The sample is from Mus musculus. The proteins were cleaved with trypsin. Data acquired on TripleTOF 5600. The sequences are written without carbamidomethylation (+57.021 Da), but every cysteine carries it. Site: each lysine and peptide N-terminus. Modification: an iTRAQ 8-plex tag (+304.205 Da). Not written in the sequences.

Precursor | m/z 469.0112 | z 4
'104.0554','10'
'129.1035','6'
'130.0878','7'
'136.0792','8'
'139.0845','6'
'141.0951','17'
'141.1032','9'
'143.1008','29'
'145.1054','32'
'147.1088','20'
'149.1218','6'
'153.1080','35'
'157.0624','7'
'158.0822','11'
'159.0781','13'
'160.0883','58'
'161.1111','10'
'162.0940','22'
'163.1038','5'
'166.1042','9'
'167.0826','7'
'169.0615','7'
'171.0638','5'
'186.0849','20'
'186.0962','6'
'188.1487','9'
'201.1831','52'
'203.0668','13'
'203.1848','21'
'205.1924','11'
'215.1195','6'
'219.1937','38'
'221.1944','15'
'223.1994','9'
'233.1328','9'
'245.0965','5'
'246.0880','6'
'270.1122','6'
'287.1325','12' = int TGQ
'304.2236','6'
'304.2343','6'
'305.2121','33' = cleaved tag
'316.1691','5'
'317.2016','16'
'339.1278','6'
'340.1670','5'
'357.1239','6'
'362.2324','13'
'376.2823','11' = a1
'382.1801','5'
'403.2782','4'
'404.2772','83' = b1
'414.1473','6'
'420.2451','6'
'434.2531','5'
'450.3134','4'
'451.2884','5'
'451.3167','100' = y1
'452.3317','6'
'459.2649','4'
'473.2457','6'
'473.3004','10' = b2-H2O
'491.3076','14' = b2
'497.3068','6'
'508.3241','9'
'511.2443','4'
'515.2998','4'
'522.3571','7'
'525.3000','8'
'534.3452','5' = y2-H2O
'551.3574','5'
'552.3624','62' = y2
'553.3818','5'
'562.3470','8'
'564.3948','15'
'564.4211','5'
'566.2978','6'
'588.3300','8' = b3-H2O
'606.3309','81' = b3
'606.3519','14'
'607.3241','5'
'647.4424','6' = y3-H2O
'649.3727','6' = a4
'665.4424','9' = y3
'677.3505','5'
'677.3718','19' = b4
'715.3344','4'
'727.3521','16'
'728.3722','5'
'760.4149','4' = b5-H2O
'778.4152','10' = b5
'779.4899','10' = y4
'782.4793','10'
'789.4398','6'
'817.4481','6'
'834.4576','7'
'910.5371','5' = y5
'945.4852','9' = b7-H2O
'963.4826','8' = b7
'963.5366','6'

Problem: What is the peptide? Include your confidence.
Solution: VSDATGQMNLTK [almost certain]

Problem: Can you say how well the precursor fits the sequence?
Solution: The deviation from the calculated m/z of 469.0132 is -4.2 ppm.